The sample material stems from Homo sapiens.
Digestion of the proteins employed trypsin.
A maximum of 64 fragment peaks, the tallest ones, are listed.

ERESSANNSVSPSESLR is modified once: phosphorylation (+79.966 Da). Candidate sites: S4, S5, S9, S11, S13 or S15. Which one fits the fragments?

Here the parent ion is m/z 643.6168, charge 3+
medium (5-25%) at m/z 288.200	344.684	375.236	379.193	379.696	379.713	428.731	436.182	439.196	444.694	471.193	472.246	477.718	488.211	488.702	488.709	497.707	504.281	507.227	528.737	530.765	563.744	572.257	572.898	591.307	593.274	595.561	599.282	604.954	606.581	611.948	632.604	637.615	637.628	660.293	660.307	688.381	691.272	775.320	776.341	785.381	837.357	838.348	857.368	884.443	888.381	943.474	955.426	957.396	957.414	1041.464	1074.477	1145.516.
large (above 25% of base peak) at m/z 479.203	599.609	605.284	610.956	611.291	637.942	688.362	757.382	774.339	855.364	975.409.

The fragment evidence, b9++ at 488.211, y7 at 855.364 and b9 at 975.409, agrees with S11 but not with S9. A modification at S11 accounts for y6++ at 344.684, y5 at 591.307 and y6 at 688.362, whereas one at S13 does not. For y6++ at 344.684, y5 at 591.307 and y6 at 688.362, S11 gives a match and placement on S15 gives none. The modification lies on S11, hence ERESSANNSVS(ph)PSESLR.

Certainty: secure
Ions assigned:
precursor-H3PO4+++ M+1 611.291
y7 855.364
precursor-H3PO4+++ 610.956
y6 688.362
b7 774.339
precursor-NH3+++ 637.942
b9-H2O++ 479.203
b9 975.409
y7-H3PO4 757.382
b8 888.381
b8++ 444.694
y6++ 344.684
b9++ M+1 488.709
y9-H3PO4++ 472.246
b9++ 488.211
y8++ 477.718
y8-H3PO4++ 428.731
precursor-H2O+++ 637.615
y7-H3PO4++ 379.193
b6 660.293
y5 591.307
b9-H2O 957.396
b10-H2O++ 528.737
y3 375.236
b10 1074.477
y7-H2O 837.357
y4 504.281
b11-H3PO4++ 572.257
y9 1041.464
y7-NH3 838.348
b8-NH3++ 436.182
y9-H3PO4 943.474
y2 288.200